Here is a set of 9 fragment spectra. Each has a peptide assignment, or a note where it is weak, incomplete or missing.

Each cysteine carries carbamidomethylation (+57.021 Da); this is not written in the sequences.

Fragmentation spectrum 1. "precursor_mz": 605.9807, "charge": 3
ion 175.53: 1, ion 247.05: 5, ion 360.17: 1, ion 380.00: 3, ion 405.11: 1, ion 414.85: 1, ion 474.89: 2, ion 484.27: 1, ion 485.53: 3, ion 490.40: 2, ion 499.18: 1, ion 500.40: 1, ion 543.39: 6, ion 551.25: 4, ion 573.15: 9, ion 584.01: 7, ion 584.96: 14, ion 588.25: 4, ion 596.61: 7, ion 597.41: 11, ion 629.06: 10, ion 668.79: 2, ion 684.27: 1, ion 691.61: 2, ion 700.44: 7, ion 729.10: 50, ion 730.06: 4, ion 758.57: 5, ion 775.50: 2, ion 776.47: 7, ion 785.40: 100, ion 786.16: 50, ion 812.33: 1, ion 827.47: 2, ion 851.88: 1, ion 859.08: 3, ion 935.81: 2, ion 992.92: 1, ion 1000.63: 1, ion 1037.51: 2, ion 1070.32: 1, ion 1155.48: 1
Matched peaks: y5 = 543.39, y7 = 758.57, y12++ = 629.06, y13++ = 700.44, y14++ = 729.10, y15++ = 785.40, y16++ = 859.08, b2 = 247.05, y15-H2O++ = 776.47, y16+++ or b11++ = 573.15
Leading candidate: VM[Oxidation]LGE[Methyl]TNPADSKPGTIR, 80%; VM[Oxidation]LGETNPAD[Methyl]SKPGTIR, 5%
The doubt is over which residue is modified.
Measured neutral mass: 1814.920 Da

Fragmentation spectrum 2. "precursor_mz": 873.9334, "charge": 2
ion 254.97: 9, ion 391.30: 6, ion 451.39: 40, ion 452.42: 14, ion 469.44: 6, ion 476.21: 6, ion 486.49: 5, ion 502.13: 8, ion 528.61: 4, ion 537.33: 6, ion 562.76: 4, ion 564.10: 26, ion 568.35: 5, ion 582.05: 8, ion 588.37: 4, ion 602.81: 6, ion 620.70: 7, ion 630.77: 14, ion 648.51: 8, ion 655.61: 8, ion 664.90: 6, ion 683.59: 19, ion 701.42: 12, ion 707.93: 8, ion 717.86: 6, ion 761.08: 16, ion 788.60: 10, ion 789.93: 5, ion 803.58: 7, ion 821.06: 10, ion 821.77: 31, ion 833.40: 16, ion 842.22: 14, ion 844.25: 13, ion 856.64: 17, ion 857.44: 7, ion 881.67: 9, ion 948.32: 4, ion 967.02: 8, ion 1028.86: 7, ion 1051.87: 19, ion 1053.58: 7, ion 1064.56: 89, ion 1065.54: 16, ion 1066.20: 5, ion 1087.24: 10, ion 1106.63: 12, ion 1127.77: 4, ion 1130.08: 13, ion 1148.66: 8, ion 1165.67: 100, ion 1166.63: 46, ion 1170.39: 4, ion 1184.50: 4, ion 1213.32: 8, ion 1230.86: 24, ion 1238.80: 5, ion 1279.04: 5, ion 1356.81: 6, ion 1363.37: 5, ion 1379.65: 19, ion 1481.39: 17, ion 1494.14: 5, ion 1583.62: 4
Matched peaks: y3 = 391.30, y8 = 1064.56, y9 = 1165.67, y11 = 1379.65, b2 = 254.97, b4 = 469.44, b6 = 683.59, b11 = 1356.81, y9-NH3 = 1148.66, b4-H2O = 451.39, a6 = 655.61, b4-H2O 13C = 452.42, y8 13C = 1065.54, y9 13C = 1166.63
Leading candidate: [Delta:H(2)C(2)]-VELTITPDFQWDEK, 75%
Measured neutral mass: 1745.852 Da

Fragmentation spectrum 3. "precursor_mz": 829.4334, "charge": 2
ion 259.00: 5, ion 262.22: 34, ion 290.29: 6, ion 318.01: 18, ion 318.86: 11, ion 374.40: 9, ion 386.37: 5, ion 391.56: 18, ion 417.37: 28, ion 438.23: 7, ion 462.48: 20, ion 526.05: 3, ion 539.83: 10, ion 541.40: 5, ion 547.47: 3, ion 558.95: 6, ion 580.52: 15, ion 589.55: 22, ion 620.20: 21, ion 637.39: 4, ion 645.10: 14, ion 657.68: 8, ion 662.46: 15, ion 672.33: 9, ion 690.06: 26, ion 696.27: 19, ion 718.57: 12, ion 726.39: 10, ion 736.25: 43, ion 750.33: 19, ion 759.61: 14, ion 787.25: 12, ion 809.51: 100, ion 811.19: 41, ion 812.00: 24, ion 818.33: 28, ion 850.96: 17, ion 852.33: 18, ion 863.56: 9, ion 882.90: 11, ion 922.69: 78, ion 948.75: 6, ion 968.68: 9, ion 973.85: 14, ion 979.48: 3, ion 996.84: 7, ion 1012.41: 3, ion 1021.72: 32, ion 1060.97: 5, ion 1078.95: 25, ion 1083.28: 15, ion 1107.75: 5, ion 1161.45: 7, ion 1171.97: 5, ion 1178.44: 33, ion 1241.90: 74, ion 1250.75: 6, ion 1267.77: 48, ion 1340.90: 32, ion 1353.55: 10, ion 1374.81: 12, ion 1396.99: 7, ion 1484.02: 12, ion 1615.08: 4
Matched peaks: y2 = 262.22, y3 = 391.56, y4 = 462.48, y6 = 662.46, y7 = 809.51, y8 = 922.69, y9 = 1021.72, y10 = 1078.95, y10++ = 539.83, y11 = 1241.90, y12 = 1340.90, b3 = 417.37, b4 = 580.52, b5 = 637.39, b6 = 736.25, b8 = 996.84, b11 = 1267.77, b12 = 1396.99, b13 = 1484.02, y3-NH3 = 374.40, b6-H2O = 718.57, b8-NH3 = 979.48, b11-NH3 = 1250.75, a2 = 290.29, a8 = 968.68
Leading candidate: [Delta:H(2)C(2)]-QYVYGVLFSLAESR, 90%
PTMs: an acetaldehyde adduct on the N-terminus; Intensity explained: 56%; Bond coverage: 11 of 13; Measured neutral mass: 1656.852 Da; Residues the ladder does not order: Q1-Y2, S9-L10

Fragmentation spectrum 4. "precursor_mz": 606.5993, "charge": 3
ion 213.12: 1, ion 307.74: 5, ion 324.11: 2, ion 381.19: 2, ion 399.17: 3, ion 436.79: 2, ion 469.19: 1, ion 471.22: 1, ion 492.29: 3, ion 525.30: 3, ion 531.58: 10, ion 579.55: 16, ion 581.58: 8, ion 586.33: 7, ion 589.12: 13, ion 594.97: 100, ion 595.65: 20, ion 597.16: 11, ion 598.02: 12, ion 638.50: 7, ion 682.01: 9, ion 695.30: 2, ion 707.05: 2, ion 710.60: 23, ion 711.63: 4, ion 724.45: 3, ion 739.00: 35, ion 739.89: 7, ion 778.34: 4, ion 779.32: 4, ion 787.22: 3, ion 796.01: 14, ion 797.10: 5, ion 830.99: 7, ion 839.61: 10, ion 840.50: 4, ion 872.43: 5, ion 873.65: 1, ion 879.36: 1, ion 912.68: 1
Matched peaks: y5++ = 307.74, y10++ = 581.58, y11++ = 638.50, y12++ = 682.01, y13++ = 710.60, y14++ = 739.00, y15++ = 796.01, y16++ = 839.61, b5 = 399.17, y5-NH3 = 597.16, b4-H2O = 324.11
Leading candidate: [Delta:H(2)C(2)]-GGSNGGSNVGM[Oxidation]EDGERPR, 85%
PTMs: an acetaldehyde adduct on the N-terminus and oxidation on M11; Intensity explained: 34%; Bond coverage: 8 of 17; Measured neutral mass: 1816.776 Da; Residues the ladder does not order: G1-G2, V9-D13, G14-R18

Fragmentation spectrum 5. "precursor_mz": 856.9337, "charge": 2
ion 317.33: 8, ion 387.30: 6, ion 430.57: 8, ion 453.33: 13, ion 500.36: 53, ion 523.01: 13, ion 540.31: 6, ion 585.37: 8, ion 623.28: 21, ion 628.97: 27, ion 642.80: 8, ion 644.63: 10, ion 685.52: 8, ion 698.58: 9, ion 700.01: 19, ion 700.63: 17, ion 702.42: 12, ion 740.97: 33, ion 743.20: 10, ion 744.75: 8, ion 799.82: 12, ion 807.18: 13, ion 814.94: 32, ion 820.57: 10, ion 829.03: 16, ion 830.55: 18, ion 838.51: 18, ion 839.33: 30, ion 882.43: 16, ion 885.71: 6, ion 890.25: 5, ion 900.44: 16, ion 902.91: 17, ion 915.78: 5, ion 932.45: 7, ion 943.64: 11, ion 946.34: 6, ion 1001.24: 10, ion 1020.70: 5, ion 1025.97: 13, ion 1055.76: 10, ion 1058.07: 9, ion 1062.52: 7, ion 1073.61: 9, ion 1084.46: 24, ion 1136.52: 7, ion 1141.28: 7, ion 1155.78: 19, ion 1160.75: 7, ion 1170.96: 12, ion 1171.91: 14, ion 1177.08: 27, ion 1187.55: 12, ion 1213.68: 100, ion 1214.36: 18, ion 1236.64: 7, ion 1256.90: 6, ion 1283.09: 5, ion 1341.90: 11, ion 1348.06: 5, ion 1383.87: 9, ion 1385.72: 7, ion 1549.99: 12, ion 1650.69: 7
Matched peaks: y6 = 702.42, y11 = 1213.68, y12++ = 642.80, y13 = 1385.72, y14++ = 743.20, b5 = 500.36, y6-NH3 = 685.52, b11-H2O = 1136.52
Leading candidate: IDVTAPDVSIE[Methyl]EPEGK, 65%; IDVTAPDVSIEE[Methyl]PEGK, 15%
The doubt is over which residue is modified.
Measured neutral mass: 1711.853 Da

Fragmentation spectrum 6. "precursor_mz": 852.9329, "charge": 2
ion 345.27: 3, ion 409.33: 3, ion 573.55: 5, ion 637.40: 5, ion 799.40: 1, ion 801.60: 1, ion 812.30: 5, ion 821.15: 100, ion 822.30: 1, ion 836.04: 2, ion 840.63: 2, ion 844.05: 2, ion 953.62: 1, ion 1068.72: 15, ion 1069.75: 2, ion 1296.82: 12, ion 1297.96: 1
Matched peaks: y3 = 409.33, y5 = 637.40, b7 = 840.63, b8 = 953.62, b9 = 1068.72, b11 = 1296.82, b9 13C = 1069.75, b11 13C = 1297.96
Leading candidate: [Delta:H(2)C(2)]-RTVQSLEIDLDSM[Oxidation]R, 30%
Measured neutral mass: 1703.851 Da

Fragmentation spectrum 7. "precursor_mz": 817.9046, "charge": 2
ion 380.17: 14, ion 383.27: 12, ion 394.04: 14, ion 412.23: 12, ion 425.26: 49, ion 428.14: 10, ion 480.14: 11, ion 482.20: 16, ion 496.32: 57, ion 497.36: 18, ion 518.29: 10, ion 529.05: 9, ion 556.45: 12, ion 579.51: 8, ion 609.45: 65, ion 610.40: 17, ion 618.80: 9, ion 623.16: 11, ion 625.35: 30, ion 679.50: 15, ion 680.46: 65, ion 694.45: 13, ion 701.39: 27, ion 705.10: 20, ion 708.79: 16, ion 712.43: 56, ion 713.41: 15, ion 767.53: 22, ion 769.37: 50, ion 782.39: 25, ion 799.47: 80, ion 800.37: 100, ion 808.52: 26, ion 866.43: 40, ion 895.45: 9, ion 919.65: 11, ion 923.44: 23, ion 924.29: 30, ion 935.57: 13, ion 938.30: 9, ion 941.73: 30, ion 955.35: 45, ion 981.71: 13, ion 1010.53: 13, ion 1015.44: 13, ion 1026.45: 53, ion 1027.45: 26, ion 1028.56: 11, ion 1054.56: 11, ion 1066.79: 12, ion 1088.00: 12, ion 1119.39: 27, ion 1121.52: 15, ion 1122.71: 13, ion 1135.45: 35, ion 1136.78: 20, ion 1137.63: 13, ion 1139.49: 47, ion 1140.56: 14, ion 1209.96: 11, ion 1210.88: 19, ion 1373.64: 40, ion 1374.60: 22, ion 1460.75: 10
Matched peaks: y5 = 625.35, y6 = 712.43, y7 = 769.37, y9 = 955.35, y10 = 1026.45, y11 = 1139.49, b6 = 609.45, b7 = 680.46, b9 = 866.43, b10 = 923.44, b11 = 1010.53, b14 = 1373.64, b15 = 1460.75, y3 or b4 = 425.26, y4 or b5 = 496.32, y11-H2O or b12-H2O = 1121.52, b6 13C = 610.40, y6 13C = 713.41, y10 13C = 1027.45, y11 13C = 1140.56, b14 13C = 1374.60
Leading candidate: [Delta:H(2)C(2)]-LAVDALAEGGSEAYSR, 85%
PTMs: an acetaldehyde adduct on the N-terminus; Intensity explained: 48%; Bond coverage: 8 of 15; Measured neutral mass: 1633.795 Da; Residues the ladder does not order: L1-A5, E8-G9, E12-Y14

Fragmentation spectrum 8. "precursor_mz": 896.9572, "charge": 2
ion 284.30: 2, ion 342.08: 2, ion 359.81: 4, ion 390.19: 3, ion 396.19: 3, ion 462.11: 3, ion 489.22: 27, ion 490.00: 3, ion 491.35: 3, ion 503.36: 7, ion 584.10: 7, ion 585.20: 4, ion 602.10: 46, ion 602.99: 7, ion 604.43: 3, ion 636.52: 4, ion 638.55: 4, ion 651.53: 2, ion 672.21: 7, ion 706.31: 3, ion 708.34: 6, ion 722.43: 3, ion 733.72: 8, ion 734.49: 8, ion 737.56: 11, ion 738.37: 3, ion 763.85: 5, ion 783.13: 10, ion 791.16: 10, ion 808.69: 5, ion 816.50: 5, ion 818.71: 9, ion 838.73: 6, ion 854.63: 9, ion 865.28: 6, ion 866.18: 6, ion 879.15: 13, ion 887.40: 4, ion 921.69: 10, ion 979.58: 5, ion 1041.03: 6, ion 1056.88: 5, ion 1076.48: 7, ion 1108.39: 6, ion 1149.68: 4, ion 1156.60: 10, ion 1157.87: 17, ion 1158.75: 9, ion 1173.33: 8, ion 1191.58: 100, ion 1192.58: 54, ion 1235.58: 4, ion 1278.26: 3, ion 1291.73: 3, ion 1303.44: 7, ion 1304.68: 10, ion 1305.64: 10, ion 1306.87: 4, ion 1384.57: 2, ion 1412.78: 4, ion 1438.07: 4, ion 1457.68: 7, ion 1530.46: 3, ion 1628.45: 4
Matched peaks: y4 = 390.19, y5 = 491.35, y6 = 604.43, y8 = 816.50, y9 = 979.58, y11 = 1191.58, y12 = 1304.68, y14++ = 791.16, b4 = 489.22, b5 = 602.10, b3-H2O = 342.08, b5-H2O = 584.10, b5 13C = 602.99, y11 13C = 1192.58
Leading candidate: [Delta:H(2)C(2)]-DAM[Oxidation]ELPDYVLLTATAK, 85%
PTMs: an acetaldehyde adduct on the N-terminus and oxidation on M3; Intensity explained: 49%; Bond coverage: 8 of 15; Measured neutral mass: 1791.900 Da; Residues the ladder does not order: D1-A2, M3-E4, P6-D7, V9-L10, A13-K16

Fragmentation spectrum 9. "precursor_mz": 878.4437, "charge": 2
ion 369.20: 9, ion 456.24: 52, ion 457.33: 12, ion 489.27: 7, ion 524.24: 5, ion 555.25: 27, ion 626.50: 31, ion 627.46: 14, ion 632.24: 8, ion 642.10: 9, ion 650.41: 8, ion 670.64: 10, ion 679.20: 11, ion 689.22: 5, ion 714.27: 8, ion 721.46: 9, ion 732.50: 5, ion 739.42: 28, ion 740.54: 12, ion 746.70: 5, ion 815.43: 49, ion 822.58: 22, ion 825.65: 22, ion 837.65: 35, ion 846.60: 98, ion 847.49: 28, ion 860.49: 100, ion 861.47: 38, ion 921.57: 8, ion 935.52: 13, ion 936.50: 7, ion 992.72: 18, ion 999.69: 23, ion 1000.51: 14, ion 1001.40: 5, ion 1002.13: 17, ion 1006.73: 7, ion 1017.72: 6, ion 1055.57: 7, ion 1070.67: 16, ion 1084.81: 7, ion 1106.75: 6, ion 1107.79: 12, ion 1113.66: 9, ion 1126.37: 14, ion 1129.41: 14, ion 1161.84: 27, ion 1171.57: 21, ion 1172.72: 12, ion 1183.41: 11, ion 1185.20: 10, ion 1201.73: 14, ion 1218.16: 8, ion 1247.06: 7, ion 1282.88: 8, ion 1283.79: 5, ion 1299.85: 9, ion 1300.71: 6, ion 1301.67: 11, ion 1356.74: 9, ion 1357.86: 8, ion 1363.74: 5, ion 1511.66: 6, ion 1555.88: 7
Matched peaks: y3 = 369.20, y4 = 456.24, y5 = 555.25, y6 = 626.50, y9 = 999.69, y10 = 1070.67, y11 = 1171.57, y12 = 1299.85, y12++ = 650.41, y13 = 1356.74, y13++ = 679.20, y15 = 1555.88, b10 = 1017.72, b12 = 1201.73, y7-H2O = 721.46, b11-NH3 = 1113.66, y7 or b8-H2O = 739.42, b13-H2O or y12-NH3 = 1282.88, y6 13C = 627.46, y11 13C = 1172.72, y13 13C = 1357.86
Leading candidate: [Acetyl]-ASQAGQTALM[Oxidation]LAVSHGR, 85%
PTMs: acetylation on the N-terminus and oxidation on M10; Intensity explained: 31%; Bond coverage: 11 of 16; Measured neutral mass: 1754.873 Da; Residues the ladder does not order: A1-S2, Q3-A4, L9-M10, H15-R17

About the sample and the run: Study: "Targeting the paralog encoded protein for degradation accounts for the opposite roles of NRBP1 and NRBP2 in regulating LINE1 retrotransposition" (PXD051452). This sample is of Homo sapiens origin. Digestion protease: trypsin. Low-resolution MS/MS; allow 0.5 m/z on fragment masses.